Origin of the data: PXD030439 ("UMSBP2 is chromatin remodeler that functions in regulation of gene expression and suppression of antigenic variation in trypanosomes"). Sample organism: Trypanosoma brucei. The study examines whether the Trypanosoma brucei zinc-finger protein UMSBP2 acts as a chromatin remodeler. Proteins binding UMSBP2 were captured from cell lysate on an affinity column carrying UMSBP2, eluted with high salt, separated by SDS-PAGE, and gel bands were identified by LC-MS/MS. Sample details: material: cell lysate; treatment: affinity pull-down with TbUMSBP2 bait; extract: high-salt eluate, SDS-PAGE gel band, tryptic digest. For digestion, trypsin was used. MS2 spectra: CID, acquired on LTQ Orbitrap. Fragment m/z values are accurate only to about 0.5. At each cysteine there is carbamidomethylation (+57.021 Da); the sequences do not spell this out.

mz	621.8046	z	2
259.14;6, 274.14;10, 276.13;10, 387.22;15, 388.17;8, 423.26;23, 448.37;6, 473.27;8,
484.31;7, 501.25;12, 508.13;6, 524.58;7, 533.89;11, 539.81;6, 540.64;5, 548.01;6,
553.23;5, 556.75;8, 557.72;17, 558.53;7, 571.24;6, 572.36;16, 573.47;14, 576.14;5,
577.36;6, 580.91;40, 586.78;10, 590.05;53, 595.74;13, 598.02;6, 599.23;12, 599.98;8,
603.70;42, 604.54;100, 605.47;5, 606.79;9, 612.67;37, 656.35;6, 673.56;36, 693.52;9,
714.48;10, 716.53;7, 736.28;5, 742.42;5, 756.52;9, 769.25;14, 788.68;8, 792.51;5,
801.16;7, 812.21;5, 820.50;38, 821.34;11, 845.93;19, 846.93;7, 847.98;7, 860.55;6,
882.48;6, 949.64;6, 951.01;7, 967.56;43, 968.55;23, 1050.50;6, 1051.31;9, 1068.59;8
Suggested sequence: M(+15.99)QFM(+15.99)TANLVR [firm, 99%]
Mods: oxidation on M1 and oxidation on M4 | Theoretical neutral mass: 1241.5897 Da | Mass error: +4.0 ppm | Intensity explained: 36% | Cleavages seen: 8 of 9 | Neutral mass: 1241.595 Da | Order taken from the database: M1-Q2
Ion assignments: y2 274.14; y3 387.22; y4 501.25; y5 572.36; y6 673.56; y7 820.50; y8 967.56; b2 276.13; b3 423.26; b6 742.42; b9 1068.59; y6-NH3 656.35; y8-H2O 949.64; b2-NH3 259.14; b4-NH3 553.23; b9-H2O 1050.50; precursor-H2O++ 612.67; y7 M+1 821.34; y8 M+1 968.55